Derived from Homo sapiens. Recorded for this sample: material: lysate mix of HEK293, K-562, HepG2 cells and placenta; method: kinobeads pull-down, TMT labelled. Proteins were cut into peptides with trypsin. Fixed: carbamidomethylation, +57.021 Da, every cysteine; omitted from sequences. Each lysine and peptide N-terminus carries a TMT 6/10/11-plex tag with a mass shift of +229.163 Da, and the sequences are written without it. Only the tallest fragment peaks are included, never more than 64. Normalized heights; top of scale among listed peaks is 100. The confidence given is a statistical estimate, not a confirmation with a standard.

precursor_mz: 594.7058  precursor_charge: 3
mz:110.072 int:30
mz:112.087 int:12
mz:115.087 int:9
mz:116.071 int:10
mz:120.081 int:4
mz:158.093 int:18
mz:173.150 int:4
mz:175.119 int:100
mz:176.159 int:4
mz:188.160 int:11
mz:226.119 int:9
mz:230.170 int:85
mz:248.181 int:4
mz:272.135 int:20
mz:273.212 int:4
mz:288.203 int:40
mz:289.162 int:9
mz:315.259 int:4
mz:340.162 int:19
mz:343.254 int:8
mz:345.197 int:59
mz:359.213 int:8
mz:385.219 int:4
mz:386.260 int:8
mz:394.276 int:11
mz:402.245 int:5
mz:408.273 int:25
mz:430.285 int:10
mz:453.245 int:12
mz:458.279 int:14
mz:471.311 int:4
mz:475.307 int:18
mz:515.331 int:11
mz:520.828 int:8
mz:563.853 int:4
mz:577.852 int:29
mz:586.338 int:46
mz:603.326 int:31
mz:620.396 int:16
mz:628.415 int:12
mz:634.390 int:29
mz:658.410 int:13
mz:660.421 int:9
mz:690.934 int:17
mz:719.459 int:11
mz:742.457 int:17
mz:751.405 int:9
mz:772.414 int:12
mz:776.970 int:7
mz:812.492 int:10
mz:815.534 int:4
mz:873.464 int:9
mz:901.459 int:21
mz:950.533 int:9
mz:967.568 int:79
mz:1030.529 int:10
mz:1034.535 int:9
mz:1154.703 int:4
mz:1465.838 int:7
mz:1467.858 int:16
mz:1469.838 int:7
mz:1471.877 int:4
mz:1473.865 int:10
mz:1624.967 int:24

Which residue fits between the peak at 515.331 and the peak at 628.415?
The interval measures 113.084 and matches leucine or isoleucine (L/I), residue mass 113.084.

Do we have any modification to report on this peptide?
Nope.

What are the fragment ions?
112.087 R-NH3 immonium
158.093 y1-NH3
175.119 y1
226.119 int. PQ
230.170 tag ion
272.135 y2-NH3
289.162 y2
340.162 int. PQN
345.197 b1
385.219 y3-NH3
402.245 y3
408.273 b3++
430.285 a2
453.245 int. PQNL
458.279 b2
515.331 y4
520.828 b5++
577.852 b6++
628.415 y5
634.390 b7++
690.934 b8++
719.459 y10++
742.457 y6
815.534 b3
950.533 y8-NH3
967.568 y8
1154.703 b6

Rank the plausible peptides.
* DLKPQNLLINR	near certain, 99%